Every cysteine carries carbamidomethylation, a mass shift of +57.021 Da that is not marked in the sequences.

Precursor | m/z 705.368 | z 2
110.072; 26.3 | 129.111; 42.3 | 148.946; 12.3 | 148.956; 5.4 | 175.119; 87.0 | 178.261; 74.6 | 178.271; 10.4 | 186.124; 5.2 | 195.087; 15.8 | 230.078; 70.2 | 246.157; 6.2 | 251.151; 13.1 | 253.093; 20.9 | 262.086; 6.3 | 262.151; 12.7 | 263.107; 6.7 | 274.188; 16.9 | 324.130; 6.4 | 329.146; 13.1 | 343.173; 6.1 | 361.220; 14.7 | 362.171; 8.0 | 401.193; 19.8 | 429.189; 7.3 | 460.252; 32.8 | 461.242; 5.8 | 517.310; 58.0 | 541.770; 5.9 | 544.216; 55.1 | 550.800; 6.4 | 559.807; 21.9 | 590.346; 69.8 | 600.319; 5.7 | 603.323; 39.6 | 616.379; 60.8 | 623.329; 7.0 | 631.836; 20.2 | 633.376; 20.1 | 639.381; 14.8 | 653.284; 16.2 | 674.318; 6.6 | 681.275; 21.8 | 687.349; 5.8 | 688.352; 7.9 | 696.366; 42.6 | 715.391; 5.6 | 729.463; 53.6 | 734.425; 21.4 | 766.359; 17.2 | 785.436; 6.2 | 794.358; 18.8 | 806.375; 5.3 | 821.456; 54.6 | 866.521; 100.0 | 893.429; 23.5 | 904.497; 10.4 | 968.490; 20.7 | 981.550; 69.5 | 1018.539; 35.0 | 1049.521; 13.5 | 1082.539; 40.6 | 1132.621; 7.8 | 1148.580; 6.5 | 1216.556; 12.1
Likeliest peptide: FGSHDHLVGVVSR
Assignment confidence: 99%
Mods: none
Molecular formula: C62H96N20O18
Theoretical neutral mass: 1408.7211 Da
Bond coverage: 11 of 12
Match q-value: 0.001
Protein match: Hypothetical conserved protein (RHE_CH04049, Q2K2Z3)
Protein's organism: Rhizobium etli
Observed mass: 1408.721 Da
Annotation: 866.521 -> y8, 175.119 -> y1, 981.550 -> y9, 616.379 -> y6, 517.310 -> y5, 544.216 -> b5, 729.463 -> y7, 696.366 -> parent-H2O++, 603.323 -> y11++, 110.072 -> immonium H, 893.429 -> b8, 559.807 -> y10++, 681.275 -> b6, 253.093 -> internal HD, 631.836 -> y12++, 401.193 -> a4, 794.358 -> b7, 766.359 -> a7, 653.284 -> a6, 361.220 -> y3, 1049.521 -> b10, 251.151 -> internal HL, 262.151 -> y2, 429.189 -> b4, 1148.580 -> b11, 550.800 -> y10-H2O++

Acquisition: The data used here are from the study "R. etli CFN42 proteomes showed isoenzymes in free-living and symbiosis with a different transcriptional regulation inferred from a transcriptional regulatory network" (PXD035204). Sampled organism(s): Rhizobium etli CFN 42. The sample: strain: CFN42; material: free-living cells; setting: free-living culture; time: 6 h growth; medium: minimal medium with ammonium chloride and succinate. Digest: trypsin. Fragmentation was carried out by HCD, with LTQ as the instrument.